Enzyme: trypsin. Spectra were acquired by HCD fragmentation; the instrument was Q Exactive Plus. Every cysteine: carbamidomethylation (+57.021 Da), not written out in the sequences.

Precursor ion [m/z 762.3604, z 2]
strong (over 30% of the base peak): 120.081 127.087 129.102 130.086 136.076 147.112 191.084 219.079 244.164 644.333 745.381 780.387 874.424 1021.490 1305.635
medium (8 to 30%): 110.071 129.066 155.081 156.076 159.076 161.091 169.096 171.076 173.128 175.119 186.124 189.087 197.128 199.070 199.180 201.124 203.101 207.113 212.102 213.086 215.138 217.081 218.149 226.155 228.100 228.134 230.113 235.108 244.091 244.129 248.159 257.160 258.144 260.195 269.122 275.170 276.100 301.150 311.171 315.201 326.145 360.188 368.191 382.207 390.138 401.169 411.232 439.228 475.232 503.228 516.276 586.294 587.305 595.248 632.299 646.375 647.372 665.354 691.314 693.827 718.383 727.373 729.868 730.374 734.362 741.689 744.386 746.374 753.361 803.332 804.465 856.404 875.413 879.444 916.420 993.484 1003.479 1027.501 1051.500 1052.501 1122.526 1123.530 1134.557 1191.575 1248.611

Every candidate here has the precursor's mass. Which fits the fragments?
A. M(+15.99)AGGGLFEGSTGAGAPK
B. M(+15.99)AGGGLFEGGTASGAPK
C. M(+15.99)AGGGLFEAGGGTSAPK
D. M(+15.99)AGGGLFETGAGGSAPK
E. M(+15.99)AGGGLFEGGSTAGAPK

Result: D, M(+15.99)AGGGLFETGAGGSAPK.

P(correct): 99%
What each peak is: {"1021.490": "y11", "129.102": "y1-H2O", "191.084": "a2", "244.164": "y2", "745.381": "y9", "219.079": "b2", "874.424": "y10", "147.112": "y1", "644.333": "y8", "1305.635": "y15", "120.081": "imm(F)", "130.086": "y1-NH3", "1248.611": "y14", "516.276": "y6", "326.145": "b5-CH4SO", "439.228": "b6-CH4SO", "856.404": "y10-H2O", "475.232": "a6", "155.081": "b2-CH4SO", "753.361": "prec-H2O^2", "212.102": "b3-CH4SO", "159.076": "TG internal", "503.228": "b6", "226.155": "y2-H2O", "587.305": "y7", "315.201": "y3", "230.113": "TGA internal", "276.100": "b3", "390.138": "b5", "169.096": "AP internal", "129.066": "AG internal", "586.294": "b7-CH4SO", "269.122": "b4-CH4SO", "228.134": "GGL internal", "1003.479": "y11-H2O", "727.373": "y9-H2O"}